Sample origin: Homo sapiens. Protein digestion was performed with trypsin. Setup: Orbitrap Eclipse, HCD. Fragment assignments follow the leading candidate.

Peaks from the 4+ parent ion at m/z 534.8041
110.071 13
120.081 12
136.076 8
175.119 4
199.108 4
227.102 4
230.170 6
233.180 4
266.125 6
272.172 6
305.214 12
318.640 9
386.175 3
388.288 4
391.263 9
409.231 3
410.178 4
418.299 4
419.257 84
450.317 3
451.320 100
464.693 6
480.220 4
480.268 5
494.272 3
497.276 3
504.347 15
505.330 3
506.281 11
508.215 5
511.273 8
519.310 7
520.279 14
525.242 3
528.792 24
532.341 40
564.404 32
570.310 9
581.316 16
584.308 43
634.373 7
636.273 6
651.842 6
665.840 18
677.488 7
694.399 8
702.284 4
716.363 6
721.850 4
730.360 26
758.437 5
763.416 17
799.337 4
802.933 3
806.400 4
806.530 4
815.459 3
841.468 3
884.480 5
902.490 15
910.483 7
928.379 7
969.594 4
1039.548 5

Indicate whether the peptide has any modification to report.
Yes, specifically a TMTpro tag on the N-terminus and a TMTpro tag on K13.

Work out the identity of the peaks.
{"imm H": 110.071, "imm Y": 136.076, "int PE-CO": 199.108, "int PE": 227.102, "int HQ": 266.125, "whole tag": 305.214, "a1": 391.263, "int GSHQ": 410.178, "b1": 419.257, "y1": 451.320, "a2": 504.347, "int PEGSH": 508.215, "b7-H2O²⁺": 511.273, "b7²⁺": 520.279, "b2": 532.341, "y2": 564.404, "b8²⁺": 584.308, "int PEGSHQ": 636.273, "b9²⁺": 665.840, "y3": 677.488, "b10-NH3²⁺": 721.850, "b10²⁺": 730.360, "b4": 758.437, "y11²⁺": 802.933, "y4": 806.530, "b5": 815.459, "b6-H2O": 884.480, "b6": 902.490, "y5": 969.594, "b7": 1039.548}

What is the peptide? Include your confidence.
[TMTpro]-NIPEGSHQYELLK[TMTpro]
Assignment confidence: secure
Alternative assignments: none found
Likely interfering peptide: [TMTpro]-LSEEFLTAHPR [z=3] - y1 175.119, y2 272.172, y3 409.231, y4 480.268, b2 505.330, y5 581.316, b3 634.373, y6 694.399, b4 763.416, y7 841.468, b5 910.483